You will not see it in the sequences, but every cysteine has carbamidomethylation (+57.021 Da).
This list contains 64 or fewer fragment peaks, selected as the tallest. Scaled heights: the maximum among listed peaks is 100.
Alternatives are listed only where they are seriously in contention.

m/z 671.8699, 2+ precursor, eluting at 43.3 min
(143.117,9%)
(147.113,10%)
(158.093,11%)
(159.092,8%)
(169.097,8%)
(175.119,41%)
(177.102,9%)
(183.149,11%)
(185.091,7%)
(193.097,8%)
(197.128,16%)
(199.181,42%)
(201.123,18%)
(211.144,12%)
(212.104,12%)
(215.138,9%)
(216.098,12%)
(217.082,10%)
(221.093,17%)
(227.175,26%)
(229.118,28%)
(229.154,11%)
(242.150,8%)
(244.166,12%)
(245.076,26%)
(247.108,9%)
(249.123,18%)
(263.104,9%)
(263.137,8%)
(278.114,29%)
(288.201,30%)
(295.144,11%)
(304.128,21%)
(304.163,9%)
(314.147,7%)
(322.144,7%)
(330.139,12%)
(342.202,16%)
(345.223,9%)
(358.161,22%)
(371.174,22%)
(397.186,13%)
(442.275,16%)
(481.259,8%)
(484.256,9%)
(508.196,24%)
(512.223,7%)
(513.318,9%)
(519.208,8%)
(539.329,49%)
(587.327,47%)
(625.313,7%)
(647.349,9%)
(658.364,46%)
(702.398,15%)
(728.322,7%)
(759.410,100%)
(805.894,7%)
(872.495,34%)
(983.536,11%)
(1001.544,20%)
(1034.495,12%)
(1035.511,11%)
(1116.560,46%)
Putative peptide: LLDELTAGGQAVR
Confidence: near certain
Formula: C57H99N17O20 | Precursor error: +0.0 ppm | Matched intensity: 42% | Bond coverage: 8 of 12 | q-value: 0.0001 | Taxon: Madurella mycetomatis | Stretches of unproven order: G8-Q10, A11-V12
What each peak is:
| m/z | ion |
|---|---|
| 175.119 | y1 |
| 345.223 | y3 |
| 587.327 | y6 |
| 658.364 | y7 |
| 759.410 | y8 |
| 872.495 | y9 |
| 1001.544 | y10 |
| 1116.560 | y11 |
| 227.175 | b2 |
| 342.202 | b3 |
| 158.093 | y1-NH3 |
| 983.536 | y10-H2O |
| 199.181 | a2 |
| 314.147 | AGGQ internal |
| 358.161 | LDE internal |

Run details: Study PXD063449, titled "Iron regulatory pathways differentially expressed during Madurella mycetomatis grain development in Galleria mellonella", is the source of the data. The analysed material came from Madurella mycetomatis. The sample: strain: MM55; material: mycelia; treatment: iron limitation; time: 7 days; medium: iron-deplete yeast nitrogen base with glucose and glutamine, pH 6.5; extract: SDS lysate, FASP tryptic digest. Peptides were produced with trypsin as the protease. These are HCD spectra acquired on Q Exactive.